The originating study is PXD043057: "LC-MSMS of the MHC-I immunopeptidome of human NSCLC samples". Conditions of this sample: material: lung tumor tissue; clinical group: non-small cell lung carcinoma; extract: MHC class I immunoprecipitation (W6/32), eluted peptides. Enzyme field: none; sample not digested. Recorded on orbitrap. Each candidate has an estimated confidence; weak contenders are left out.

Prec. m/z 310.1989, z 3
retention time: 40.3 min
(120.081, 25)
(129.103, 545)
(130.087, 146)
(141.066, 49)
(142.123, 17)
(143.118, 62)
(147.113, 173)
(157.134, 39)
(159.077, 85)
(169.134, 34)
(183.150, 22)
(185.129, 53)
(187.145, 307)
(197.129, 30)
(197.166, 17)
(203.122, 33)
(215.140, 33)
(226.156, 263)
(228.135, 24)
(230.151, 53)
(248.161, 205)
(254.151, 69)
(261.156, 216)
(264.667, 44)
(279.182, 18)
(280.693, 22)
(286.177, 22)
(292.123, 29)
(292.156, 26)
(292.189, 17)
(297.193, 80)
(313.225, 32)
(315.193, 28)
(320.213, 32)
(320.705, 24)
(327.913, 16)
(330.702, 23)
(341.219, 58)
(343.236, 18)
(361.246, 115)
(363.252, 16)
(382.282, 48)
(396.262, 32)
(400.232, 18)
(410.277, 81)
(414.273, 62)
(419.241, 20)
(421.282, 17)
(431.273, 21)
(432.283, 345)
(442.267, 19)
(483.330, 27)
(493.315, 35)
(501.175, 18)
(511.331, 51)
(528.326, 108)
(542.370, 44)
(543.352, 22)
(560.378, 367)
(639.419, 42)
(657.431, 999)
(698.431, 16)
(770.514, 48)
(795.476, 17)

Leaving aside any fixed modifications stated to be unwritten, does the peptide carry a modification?
No, there is none to report.

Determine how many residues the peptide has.
9 residues long.

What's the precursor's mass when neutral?
Result 927.575 Da; calc: (m/z − 1.00728) × 3.

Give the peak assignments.
147.11 [y1]; 248.16 [y2]; 361.25 [y3]; 432.28 [y4]; 560.38 [y5]; 280.69 [y5 2+]; 657.43 [y6]; 770.51 [y7]; 159.08 [b2]; 341.22 [b7 2+]; 129.10 [y1-H2O]; 130.09 [y1-NH3]; 230.15 [y2-H2O]; 343.24 [y3-H2O]; 414.27 [y4-H2O]; 542.37 [y5-H2O]; 543.35 [y5-NH3]; 639.42 [y6-H2O]; 320.21 [y6-H2O 2+]; 320.71 [y6-NH3 2+]; 141.07 [b2-H2O]; 254.15 [b3-H2O]; 157.13 [internal-AL-CO]; 185.13 [internal-AL]; 187.15 [internal-TL-CO]; 197.13 [internal-TL-H2O]; 215.14 [internal-TL]; 226.16 [internal-PK]; 286.18 [internal-ALT]; 297.19 [internal-PKA]; 313.23 [internal-KAL]; 410.28 [internal-LPKA]

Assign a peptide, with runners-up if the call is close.
GTLPKALTK
Conf.: almost certain

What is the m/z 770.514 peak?
At m/z 770.514 the ion is y7, which denotes the last 7 residues (LPKALTK), charge 1+.

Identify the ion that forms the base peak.
The ion y6 accounts for m/z 657.431: the last 6 residues (PKALTK), charge 1+.

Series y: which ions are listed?
y1, y2, y3, y4, y5, y6 and y7.